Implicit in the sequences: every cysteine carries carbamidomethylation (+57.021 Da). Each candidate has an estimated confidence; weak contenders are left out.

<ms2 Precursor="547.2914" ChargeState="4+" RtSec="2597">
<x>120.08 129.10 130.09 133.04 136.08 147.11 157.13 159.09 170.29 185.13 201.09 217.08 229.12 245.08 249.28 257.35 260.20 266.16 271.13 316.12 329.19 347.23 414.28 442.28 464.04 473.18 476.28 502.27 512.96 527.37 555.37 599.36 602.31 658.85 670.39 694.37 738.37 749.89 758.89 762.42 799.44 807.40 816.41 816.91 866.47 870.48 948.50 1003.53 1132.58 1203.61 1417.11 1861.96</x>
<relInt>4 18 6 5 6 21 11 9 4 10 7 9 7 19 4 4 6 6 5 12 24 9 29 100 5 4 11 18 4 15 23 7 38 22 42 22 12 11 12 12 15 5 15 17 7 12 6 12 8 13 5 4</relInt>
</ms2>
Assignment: RTALLDEAIAEHKFDESLK
Confidence: confident, 99%
Other contenders: none
Formula: C96H156N26O32
Error: -0.6 ppm
Share of listed intensity explained: 88%
Bonds covered: 15 of 18
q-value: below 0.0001
Protein: Spectrin beta chain, non-erythrocytic 1 isoform X1 (LOC113507246, A0A7E5WZP3)
Residues: 2592-2610
Order not fixed by the main ion series: R1-A3, F14-D15
Fragment annotation: 147.11: y1, 260.20: y2, 347.23: y3, 476.28: y4, 738.37: y6, 866.47: y7, 1003.53: y8, 502.27: y8(2+), 1132.58: y9, 1203.61: y10, 602.31: y10(2+), 658.85: y11(2+), 694.37: y12(2+), 758.89: y13(2+), 816.41: y14(2+), 329.19: b3, 442.28: b4, 555.37: b5, 670.39: b6, 799.44: b7, 870.48: b8, 129.10: y1-18, 130.09: y1-17, 749.89: y13-18(2+), 807.40: y14-18(2+), 414.28: a4, 527.37: a5, 157.13: internal AL-28, 185.13: internal AL, 201.09: internal EA, 217.08: internal ES, 229.12: internal LD, 245.08: internal DE, 266.16: internal HK, 316.12: internal DEA, 120.08: Imm-F, 816.91: y14(2+) 13C

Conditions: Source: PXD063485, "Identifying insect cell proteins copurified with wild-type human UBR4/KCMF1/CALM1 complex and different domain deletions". The sample comes from Trichoplusia ni. Recorded for this sample: strain: High Five cells; material: purified recombinant human UBR4/KCMF1/CALM1 complex with copurified insect proteins; extract: HisTrap affinity and size-exclusion purification. For digestion, trypsin was used. MS2 spectra: HCD, acquired on Orbitrap Exploris 480.